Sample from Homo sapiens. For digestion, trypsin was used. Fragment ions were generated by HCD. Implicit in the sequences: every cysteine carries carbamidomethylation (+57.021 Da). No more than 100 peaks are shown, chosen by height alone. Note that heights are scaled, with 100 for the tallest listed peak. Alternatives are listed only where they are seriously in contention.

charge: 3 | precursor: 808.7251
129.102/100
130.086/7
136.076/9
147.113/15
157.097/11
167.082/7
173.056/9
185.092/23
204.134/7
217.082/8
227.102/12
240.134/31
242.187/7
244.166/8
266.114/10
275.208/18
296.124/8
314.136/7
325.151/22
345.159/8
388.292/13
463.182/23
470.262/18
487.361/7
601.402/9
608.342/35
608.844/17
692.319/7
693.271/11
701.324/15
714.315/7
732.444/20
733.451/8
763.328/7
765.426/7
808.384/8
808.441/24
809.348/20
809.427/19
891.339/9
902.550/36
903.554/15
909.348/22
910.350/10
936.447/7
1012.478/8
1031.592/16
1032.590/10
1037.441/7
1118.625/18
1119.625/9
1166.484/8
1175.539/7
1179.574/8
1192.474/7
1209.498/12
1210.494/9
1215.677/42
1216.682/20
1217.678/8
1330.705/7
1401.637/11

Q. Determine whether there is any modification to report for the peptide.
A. Yes - carbamylation on the N-terminus.

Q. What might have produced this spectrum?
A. [Carbamyl]-EKPSYDTETDPSEGLMNVLKK
ID confidence: 99%

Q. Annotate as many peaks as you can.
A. 129.10 = y1-H2O; 130.09 = y1-NH3; 136.08 = imm Y; 147.11 = y1; 173.06 = b1; 275.21 = y2; 296.12 = int TDP-H2O; 314.14 = int TDP; 345.16 = int MNV; 388.29 = y3; 463.18 = int PSYD; 487.36 = y4; 601.40 = y5; 608.34 = y11 2+; 608.84 = y11 2+ M+1; 693.27 = int PSYDTE; 732.44 = y6; 733.45 = y6 M+1; 763.33 = b6; 902.55 = y8; 903.55 = y8 M+1; 1031.59 = y9; 1032.59 = y9 M+1; 1118.63 = y10; 1119.63 = y10 M+1; 1192.47 = b10-NH3; 1209.50 = b10; 1210.49 = b10 M+1; 1215.68 = y11; 1216.68 = y11 M+1; 1217.68 = y11 M+2; 1330.71 = y12

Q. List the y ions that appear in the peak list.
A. y1, y2, y3, y4, y5, y6, y8, y9, y10, y11 and y12.

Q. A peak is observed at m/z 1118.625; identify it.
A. The ion y10 gives the peak at m/z 1118.625; it corresponds to the last 10 residues (SEGLMNVLKK), charge 1+.

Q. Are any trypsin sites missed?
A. 1 missed: after K20.